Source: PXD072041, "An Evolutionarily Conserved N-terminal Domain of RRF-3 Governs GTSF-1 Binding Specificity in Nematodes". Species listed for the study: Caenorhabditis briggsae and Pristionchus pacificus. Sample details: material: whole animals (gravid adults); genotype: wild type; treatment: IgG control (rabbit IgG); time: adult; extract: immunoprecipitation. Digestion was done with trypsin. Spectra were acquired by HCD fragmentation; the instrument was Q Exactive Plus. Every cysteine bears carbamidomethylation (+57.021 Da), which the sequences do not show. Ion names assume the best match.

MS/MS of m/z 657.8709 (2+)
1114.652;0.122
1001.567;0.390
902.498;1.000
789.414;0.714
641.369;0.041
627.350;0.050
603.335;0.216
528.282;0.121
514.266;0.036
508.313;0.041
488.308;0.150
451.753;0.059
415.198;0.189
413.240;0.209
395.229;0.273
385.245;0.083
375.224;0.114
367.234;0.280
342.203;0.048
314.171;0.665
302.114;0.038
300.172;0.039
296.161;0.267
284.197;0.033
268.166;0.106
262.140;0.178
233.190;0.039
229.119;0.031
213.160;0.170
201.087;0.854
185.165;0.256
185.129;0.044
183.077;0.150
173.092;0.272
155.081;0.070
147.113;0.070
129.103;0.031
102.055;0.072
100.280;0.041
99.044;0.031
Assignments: 902.498 (y7), 201.087 (b2), 789.414 (y6), 314.171 (b3), 1001.567 (y8), 395.229 (b4-H2O), 173.092 (a2), 296.161 (b3-H2O), 185.165 (internal LV-CO), 603.335 (y5), 413.240 (b4), 415.198 (internal IWD), 262.140 (y2), 213.160 (internal LV), 488.308 (y4), 183.077 (b2-H2O), 1114.652 (y9), 528.282 (internal IWDL), 375.224 (y3), 385.245 (a4), 102.055 (a1), 147.113 (y1), 451.753 (y7++), 342.203 (internal DLI), 185.129 (internal AL), 508.313 (b5-H2O), 300.172 (internal IW), 302.114 (internal WD), 514.266 (internal VIWD), 284.197 (internal ALV), 129.103 (y1-H2O), 229.119 (internal DL)
Peptide: EALVIWDLIDK
Estimated probability: 0.99
Competing matches: none found
PTMs: none
Monoisotopic mass: 1313.7231 Da
Precursor mass error: +3.1 ppm
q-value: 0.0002
Source protein: Fibronectin type-III domain-containing protein (WBGene00107389, A0A8R1UDF7)
Protein's organism: Pristionchus pacificus
Precursor neutral mass: 1313.727 Da